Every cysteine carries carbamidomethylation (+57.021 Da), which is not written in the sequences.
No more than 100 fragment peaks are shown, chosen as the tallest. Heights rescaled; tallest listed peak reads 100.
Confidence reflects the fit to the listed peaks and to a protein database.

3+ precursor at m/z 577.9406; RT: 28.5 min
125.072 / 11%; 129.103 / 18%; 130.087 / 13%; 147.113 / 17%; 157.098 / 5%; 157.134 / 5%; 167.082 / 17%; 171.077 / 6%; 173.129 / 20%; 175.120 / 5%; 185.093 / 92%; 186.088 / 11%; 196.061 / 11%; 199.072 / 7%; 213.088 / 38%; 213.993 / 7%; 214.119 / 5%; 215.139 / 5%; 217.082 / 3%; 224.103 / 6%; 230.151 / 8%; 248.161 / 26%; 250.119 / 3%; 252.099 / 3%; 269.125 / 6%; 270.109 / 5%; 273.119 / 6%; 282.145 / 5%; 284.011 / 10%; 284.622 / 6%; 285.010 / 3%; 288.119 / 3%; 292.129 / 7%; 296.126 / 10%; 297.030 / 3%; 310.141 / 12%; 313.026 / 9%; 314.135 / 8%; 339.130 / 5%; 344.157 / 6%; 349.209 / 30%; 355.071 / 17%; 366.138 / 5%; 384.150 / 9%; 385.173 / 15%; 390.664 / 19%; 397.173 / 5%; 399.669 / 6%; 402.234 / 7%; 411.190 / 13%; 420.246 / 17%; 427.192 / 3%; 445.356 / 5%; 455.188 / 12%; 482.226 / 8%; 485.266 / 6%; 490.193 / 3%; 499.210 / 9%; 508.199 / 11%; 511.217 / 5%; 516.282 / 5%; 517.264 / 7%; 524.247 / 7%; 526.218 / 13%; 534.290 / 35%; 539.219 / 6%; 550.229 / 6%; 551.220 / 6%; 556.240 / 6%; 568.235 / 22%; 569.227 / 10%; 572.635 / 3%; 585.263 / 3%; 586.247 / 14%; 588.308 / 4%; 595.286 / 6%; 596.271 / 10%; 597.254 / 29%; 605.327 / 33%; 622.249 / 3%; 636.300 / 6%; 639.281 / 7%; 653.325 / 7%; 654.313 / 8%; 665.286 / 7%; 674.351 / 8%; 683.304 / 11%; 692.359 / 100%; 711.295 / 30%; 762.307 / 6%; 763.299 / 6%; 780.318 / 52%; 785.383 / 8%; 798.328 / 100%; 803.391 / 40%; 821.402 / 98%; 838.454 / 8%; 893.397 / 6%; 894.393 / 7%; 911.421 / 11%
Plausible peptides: {"DPPSEANSIQ[Deamidated]SANATTK": "secure, 99%"}
Mods: deamidation on Q10
Calculated monoisotopic mass: 1730.7959 Da
Backbone bonds with an ion: 15 of 16
From protein: RING1 and YY1-binding protein (RYBP, Q8N488)
Location: 120-136
Protein's organism: Homo sapiens
Measured neutral mass: 1730.800 Da
Fragment matches: 147.113 y1, 248.161 y2, 349.209 y3, 420.246 y4, 534.290 y5, 605.327 y6, 692.359 y7, 821.402 y8, 213.088 b2, 310.141 b3, 397.173 b4, 526.218 b5, 597.254 b6, 711.295 b7, 798.328 b8, 911.421 b9, 129.103 y1-H2O, 130.087 y1-NH3, 230.151 y2-H2O, 402.234 y4-H2O, 516.282 y5-H2O, 517.264 y5-NH3, 674.351 y7-H2O, 803.391 y8-H2O, 595.286 y12-NH3^2+, 292.129 b3-H2O, 780.318 b8-H2O, 893.397 b9-H2O, 894.393 b9-NH3, 185.093 a2, 282.145 a3, 683.304 a7, 186.088 internal AN, 199.072 internal SE-H2O, 217.082 internal SE, 270.109 internal SEA-H2O, 273.119 internal ANS, 288.119 internal SEA, 296.126 internal PSE-H2O, 314.135 internal PSE, 344.157 internal SANA, 385.173 internal PSEA, 411.190 internal PPSE, 482.226 internal PPSEA, 586.247 internal PSEANS, 596.271 internal PPSEAN

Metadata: The origin of the sample is Homo sapiens. Proteins were cut into peptides with trypsin. Precursor fragmentation: HCD.